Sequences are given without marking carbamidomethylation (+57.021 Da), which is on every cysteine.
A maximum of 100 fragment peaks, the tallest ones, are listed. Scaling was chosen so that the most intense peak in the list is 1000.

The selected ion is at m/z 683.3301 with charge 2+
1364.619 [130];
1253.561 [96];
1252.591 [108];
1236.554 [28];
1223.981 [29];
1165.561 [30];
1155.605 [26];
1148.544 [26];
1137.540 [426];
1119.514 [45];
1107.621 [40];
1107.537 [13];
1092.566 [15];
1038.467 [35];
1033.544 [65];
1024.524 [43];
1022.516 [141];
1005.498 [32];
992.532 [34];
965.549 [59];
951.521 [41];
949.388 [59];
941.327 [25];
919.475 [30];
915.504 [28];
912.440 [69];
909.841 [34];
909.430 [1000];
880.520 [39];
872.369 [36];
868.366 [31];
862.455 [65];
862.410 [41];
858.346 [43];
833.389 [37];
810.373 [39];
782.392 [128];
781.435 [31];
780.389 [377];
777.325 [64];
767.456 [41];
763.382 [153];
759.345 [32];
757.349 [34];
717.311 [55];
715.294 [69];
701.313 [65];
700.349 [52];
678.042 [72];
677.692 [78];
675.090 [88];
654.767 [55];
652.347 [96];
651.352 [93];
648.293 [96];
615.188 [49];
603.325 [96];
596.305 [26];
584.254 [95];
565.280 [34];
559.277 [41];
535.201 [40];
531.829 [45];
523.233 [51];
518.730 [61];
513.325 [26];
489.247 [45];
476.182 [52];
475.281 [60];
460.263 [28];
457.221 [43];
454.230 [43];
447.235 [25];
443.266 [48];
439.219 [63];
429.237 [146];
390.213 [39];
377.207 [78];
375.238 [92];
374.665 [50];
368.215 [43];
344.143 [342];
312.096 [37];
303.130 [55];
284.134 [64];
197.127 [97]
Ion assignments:
344.14,b3
375.24,y3
429.24,a4
439.22,b4-18
457.22,b4
535.20,int EEFE
651.35,y5
780.39,y6
909.43,y7
1005.50,y8-17
1022.52,y8
1119.51,y9-18
1137.54,y9
1252.59,y10
Proposed sequence: LDDIEEFESIR, confident, 99%
Calculated mass: 1364.6460 Da | Precursor error: -0.2 ppm | Explained intensity: 44% | Cleavages seen: 7 of 10 | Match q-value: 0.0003 | Observed mass: 1364.646 Da

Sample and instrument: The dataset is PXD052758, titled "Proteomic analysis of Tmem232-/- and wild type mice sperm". The material is from Mus musculus. The sample: material: sperm from caudal epididymis; time: 8 weeks old; multiplexed genotypes: Tmem232 knockout and wild type. Cleavage enzyme: trypsin. Spectra from timsTOF Pro. Fragment m/z values are singly charged equivalents where a charge could be assigned, and as recorded otherwise.